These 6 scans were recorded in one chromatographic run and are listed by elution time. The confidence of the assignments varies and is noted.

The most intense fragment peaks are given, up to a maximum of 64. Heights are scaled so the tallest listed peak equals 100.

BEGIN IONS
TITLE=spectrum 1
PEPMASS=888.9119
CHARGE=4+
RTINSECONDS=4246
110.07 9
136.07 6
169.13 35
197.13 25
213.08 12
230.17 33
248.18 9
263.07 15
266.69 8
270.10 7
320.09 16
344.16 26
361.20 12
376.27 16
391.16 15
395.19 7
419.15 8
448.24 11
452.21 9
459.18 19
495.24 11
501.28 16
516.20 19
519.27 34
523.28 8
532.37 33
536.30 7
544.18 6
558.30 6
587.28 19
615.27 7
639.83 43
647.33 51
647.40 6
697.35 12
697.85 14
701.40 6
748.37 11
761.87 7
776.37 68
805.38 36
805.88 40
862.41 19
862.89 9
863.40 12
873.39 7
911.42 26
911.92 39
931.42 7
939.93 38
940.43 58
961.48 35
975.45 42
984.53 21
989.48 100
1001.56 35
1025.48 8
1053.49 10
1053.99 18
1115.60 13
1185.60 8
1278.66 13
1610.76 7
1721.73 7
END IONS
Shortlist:
#1 [TMT6plex]-MSAQENVPVM[Oxidation]N[Deamidated]GVAGPDSEDYNPWADRK[TMT6plex] (0.85)
#2 another sequence or form (0.15)
PTMs: a TMT 6/10/11-plex tag on the N-terminus, oxidation on M10, deamidation on N11 and a TMT 6/10/11-plex tag on K28 | Precursor mass error: -14.6 ppm | Explained intensity: 90% | Cleavages seen: 21 of 27
Ions assigned: 989.48 b7, 776.37 b5, 940.43 y14++ isotope, 647.33 b4, 639.83 y8++, 975.45 y15++, 805.88 y11++ isotope, 911.92 y13++ isotope, 939.93 y14++, 805.38 y11++, 1001.56 y6, 169.13 int(VP-CO), 961.48 a7, 519.27 b3, 230.17 whole tag, 532.37 y2, 344.16 int(PVM[Oxidation]), 911.42 y13++, 197.13 int(VP), 984.53 y6-NH3, 516.20 int(PVM[Oxidation]N[Deamidated]G), 459.18 int(PVM[Oxidation]N[Deamidated]), 1053.99 y17++ isotope, 320.09 int(M[Oxidation]N[Deamidated]G), 376.27 y1, 501.28 y6++, 263.07 int(M[Oxidation]N[Deamidated]), 697.85 y9++ isotope, 1278.66 y8, 1115.60 y7, 697.35 y9++, 213.08 int(PD), 863.40 y12++ isotope, 361.20 b1, 448.24 b2, 748.37 a5, 1053.49 y17++, 862.89 y12++, 419.15 int(VM[Oxidation]N[Deamidated]G), 266.69 y2++, 1185.60 b9, 931.42 y14-NH3++, 270.10 int(GPD), 615.27 int(PVM[Oxidation]N[Deamidated]GV), 873.39 b6-NH3, 761.87 y10++, 558.30 y7++, 647.40 y3, 136.07 imm Y, 544.18 int(PDSED), 701.40 y4-NH3

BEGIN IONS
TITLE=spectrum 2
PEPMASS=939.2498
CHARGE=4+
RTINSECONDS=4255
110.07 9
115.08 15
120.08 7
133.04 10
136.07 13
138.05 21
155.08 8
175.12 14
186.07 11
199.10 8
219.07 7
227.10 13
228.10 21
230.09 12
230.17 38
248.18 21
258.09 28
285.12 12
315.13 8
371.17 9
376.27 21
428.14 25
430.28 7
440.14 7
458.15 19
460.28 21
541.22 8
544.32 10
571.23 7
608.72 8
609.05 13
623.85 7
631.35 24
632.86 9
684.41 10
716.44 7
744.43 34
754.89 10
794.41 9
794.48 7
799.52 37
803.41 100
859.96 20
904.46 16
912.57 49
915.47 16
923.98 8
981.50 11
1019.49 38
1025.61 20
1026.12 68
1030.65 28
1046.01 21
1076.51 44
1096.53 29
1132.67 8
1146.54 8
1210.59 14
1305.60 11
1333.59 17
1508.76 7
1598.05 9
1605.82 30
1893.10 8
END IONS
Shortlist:
#1 [TMT6plex]-SLNSLC[Carbamidomethyl]DGPC[Carbamidomethyl]PC[Carbamidomethyl]LPEPEPLK[TMT6plex]PK[TMT6plex]AEK[TMT6plex] isolated at M+1 (0.99)
PTMs: a TMT 6/10/11-plex tag on the N-terminus, carbamidomethylation on C6, carbamidomethylation on C10, carbamidomethylation on C12, a TMT 6/10/11-plex tag on K20, a TMT 6/10/11-plex tag on K22 and a TMT 6/10/11-plex tag on K25 | Explained intensity: 45% | Cleavages seen: 13 of 24 | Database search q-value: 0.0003
Ions assigned: 1026.12 y12++ isotope, 912.57 y10++, 1076.51 b8, 1019.49 b7, 230.17 whole tag, 799.52 y8++, 744.43 b5, 1030.65 y5, 631.35 b4, 376.27 y1, 1025.61 y12++, 1333.59 b10, 904.46 b6, 609.05 y10+++ isotope, 1305.60 a10, 544.32 b3, 133.04 imm C(cam), 371.17 int(PC[Carbamidomethyl]L), 1598.05 y8, 608.72 y10+++, 794.48 int(PEPLK[TMT6plex]), 430.28 b2, 716.44 a5

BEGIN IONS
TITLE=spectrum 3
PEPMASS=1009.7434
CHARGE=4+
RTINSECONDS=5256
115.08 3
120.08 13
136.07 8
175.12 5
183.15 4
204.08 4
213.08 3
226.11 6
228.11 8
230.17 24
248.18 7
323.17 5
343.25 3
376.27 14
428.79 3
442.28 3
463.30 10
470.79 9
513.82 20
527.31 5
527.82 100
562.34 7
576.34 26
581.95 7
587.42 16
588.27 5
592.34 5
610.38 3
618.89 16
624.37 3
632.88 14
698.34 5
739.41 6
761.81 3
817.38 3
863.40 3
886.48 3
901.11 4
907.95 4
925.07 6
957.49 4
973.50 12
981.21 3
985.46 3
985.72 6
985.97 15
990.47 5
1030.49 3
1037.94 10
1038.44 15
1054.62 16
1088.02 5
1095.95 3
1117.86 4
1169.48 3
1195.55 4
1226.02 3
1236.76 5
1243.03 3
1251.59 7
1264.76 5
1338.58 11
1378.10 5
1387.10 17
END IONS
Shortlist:
#1 [TMT6plex]-K[TMT6plex]PAQGNPLPPQIFN[Deamidated]GDRYC[Carbamidomethyl]GDYDSFFESK[TMT6plex] (0.85)
#2 another sequence or form (0.15)
PTMs: a TMT 6/10/11-plex tag on the N-terminus, a TMT 6/10/11-plex tag on K1, deamidation on N14, carbamidomethylation on C19 and a TMT 6/10/11-plex tag on K29 | Precursor mass error: -15.8 ppm | Explained intensity: 61% | Cleavages seen: 14 of 28
Ions assigned: 527.82 b6++, 576.34 b7++, 230.17 whole tag, 1054.62 b6, 587.42 b1, 1038.44 y15++ isotope, 376.27 y1, 632.88 b8++, 120.08 imm F, 973.50 y6, 1037.94 y15++, 463.30 y2, 470.79 b5++, 136.07 imm Y, 1251.59 y8, 739.41 y4, 226.11 int(PQ), 1264.76 b8, 698.34 int(PPQIFN[Deamidated]), 592.34 y3, 323.17 int(PPQ), 1378.10 y21-NH3++, 1236.76 a8, 624.37 b8-NH3++, 886.48 y5, 442.28 b4++

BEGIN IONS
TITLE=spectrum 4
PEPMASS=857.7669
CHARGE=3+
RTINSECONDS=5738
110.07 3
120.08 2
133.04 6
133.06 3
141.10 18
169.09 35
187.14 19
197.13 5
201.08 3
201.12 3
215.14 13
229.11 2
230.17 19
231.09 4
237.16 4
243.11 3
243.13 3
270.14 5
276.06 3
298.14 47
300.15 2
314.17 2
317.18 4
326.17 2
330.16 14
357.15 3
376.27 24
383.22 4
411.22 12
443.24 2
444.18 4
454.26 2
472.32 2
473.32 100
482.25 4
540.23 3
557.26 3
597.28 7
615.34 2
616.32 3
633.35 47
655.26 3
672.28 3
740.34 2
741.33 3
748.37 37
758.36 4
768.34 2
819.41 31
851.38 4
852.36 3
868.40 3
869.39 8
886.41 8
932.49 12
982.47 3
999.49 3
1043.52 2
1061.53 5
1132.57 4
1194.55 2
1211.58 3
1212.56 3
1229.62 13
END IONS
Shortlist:
#1 TLDLSNNQLTEIPAELADC[Carbamidomethyl]PK[TMT6plex] (0.99)
PTMs: carbamidomethylation on C19 and a TMT 6/10/11-plex tag on K21 | Precursor mass error: -12.1 ppm | Explained intensity: 92% | Cleavages seen: 15 of 20 | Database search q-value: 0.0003
Ions assigned: 473.32 y2, 298.14 int(PAE), 633.35 y3, 748.37 y4, 169.09 int(PA), 819.41 y5, 376.27 y1, 230.17 whole tag, 187.14 a2, 141.10 int(PA-CO), 330.16 b3, 1229.62 y9, 215.14 b2, 411.22 int(EIPA), 932.49 y6, 886.41 b8, 869.39 b8-NH3, 597.28 int(PAELAD), 133.04 imm C(cam), 197.13 b2-H2O, 1061.53 y7, 231.09 int(TE), 758.36 b7, 1132.57 y8, 444.18 int(SNNQ), 482.25 int(PAELA), 317.18 y3++, 237.16 y2++, 357.15 int(NNQ), 982.47 b9-NH3, 201.08 int(AE), 243.13 int(EI), 243.11 int(NQ), 1211.58 b11-H2O, 276.06 int(DC[Carbamidomethyl]), 999.49 b9, 868.40 b8-H2O, 616.32 y3-NH3, 201.12 int(LS), 741.33 b7-NH3, 1212.56 b11-NH3, 314.17 int(AEL), 615.34 y3-H2O, 300.15 int(LAD), 229.11 int(LD), 1043.52 y7-H2O, 740.34 b7-H2O, 443.24 b4

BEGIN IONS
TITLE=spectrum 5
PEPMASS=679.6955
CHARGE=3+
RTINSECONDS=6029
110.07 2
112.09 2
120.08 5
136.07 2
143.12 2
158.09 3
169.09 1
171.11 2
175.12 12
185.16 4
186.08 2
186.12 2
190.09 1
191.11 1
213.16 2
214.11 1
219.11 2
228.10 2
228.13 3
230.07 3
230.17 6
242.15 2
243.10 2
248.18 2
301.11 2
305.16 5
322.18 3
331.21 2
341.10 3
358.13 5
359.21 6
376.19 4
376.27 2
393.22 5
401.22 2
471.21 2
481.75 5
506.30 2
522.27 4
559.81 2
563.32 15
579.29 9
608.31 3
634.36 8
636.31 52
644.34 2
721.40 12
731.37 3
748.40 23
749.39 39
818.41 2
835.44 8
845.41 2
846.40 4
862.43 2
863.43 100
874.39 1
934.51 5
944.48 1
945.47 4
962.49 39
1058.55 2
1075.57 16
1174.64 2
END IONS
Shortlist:
#1 [TMT6plex]-EYGGLNVLVN[Deamidated]NAGIAFR (0.95)
PTMs: a TMT 6/10/11-plex tag on the N-terminus and deamidation on N10 | Precursor mass error: -12.1 ppm | Explained intensity: 91% | Cleavages seen: 16 of 16
Ions assigned: 863.43 y8, 636.31 b4, 749.39 b5, 962.49 y9, 748.40 y7, 1075.57 y10, 563.32 y5, 175.12 y1, 721.40 a5, 579.29 b3, 634.36 y6, 359.21 b1, 230.17 whole tag, 393.22 y3, 120.08 imm F, 481.75 y9++, 305.16 y2-NH3, 358.13 int(N[Deamidated]NAG), 522.27 b2, 846.40 y8-NH3, 945.47 y9-NH3, 185.16 int(VL-CO), 376.19 y3-NH3, 228.13 int(LN), 322.18 y2, 158.09 y1-NH3, 608.31 a4, 230.07 int(N[Deamidated]N), 242.15 int(AGI), 186.08 int(NA), 186.12 int(NV-CO), 219.11 int(AF), 301.11 int(N[Deamidated]NA), 506.30 y4, 1058.55 b8-NH3, 112.09 imm R-NH3, 143.12 int(GL-CO), 845.41 b6-H2O, 171.11 int(GL), 213.16 int(VL), 331.21 a1, 136.07 imm Y, 1174.64 y11, 243.10 int(NAG), 191.11 int(AF-CO), 944.48 b7-H2O, 214.11 int(NV)

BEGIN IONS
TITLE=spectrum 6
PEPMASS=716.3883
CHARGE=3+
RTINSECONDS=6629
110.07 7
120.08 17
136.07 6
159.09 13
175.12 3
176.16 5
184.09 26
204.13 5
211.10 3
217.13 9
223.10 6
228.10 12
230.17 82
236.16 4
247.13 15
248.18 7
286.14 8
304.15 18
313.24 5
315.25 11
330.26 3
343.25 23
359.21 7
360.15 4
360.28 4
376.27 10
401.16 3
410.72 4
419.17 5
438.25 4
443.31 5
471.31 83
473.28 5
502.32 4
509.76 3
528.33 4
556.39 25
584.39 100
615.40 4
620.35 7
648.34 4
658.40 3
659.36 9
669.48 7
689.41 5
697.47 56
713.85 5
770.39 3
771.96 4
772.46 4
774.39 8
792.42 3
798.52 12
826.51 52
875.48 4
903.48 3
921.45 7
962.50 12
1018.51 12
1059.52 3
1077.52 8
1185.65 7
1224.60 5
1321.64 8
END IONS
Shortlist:
#1 [TMT6plex]-LQLLEPFDK[Succinyl]WDGK[TMT6plex] (0.80)
#2 another sequence or form (0.20)
Ions assigned: 584.39 b3, 471.31 b2, 230.17 whole tag, 697.47 b4, 826.51 b5, 556.39 a3, 343.25 b1, 120.08 imm F, 159.09 imm W, 798.52 a5, 962.50 y5, 315.25 a1, 376.27 y1, 1077.52 y6, 1321.64 y8, 1185.65 b8, 669.48 a4, 1224.60 y7, 443.31 a2, 360.15 int(PFD), 1059.52 y6-H2O

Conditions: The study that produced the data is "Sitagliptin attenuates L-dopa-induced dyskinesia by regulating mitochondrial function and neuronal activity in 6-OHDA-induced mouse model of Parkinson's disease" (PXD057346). Sampled organism(s): Mus musculus. Experimental condition: run type: fraction series; material: striatum; mixed conditions: vehicle + L-dopa and sitagliptin + L-dopa; fraction: fraction 07. Protease: trypsin. MS2 spectra: HCD, acquired on Orbitrap Exploris 240.